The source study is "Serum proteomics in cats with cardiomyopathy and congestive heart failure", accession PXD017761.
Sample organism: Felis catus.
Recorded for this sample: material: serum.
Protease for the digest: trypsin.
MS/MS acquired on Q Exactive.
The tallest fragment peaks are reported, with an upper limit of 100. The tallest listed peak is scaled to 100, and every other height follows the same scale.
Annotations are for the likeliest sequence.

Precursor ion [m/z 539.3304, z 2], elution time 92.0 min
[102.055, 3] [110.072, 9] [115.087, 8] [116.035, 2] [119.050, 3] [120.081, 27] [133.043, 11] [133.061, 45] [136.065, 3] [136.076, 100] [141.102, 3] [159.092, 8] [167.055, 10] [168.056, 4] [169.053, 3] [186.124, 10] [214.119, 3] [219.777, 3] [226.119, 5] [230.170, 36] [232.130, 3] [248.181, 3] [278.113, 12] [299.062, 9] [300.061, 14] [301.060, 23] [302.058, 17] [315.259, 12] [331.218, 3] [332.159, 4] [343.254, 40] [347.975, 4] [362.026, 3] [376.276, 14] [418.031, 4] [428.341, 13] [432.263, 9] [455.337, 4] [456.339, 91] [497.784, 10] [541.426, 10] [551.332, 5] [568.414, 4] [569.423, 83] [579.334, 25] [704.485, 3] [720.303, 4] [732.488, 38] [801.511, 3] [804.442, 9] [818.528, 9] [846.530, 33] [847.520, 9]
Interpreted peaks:
  116.035 y1-NH3
  133.061 y1
  136.076 immonium Y
  214.119 y2-H2O
  230.170 intact tag
  232.130 y2
  278.113 int YN
  315.259 a1
  343.254 b1
  428.341 a2
  456.339 b2
  541.426 a3
  569.423 b3
  732.488 b4
  846.530 b5
Shortlist:
* [TMT6plex]-LLIYNVN - 0.98
PTMs: a TMT 6/10/11-plex tag on the N-terminus; Calculated monoisotopic mass: 1076.6433 Da; Precursor mass error: +2.7 ppm; Explained intensity: 63%; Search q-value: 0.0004; Precursor neutral mass: 1076.646 Da; Residues the ladder does not order: none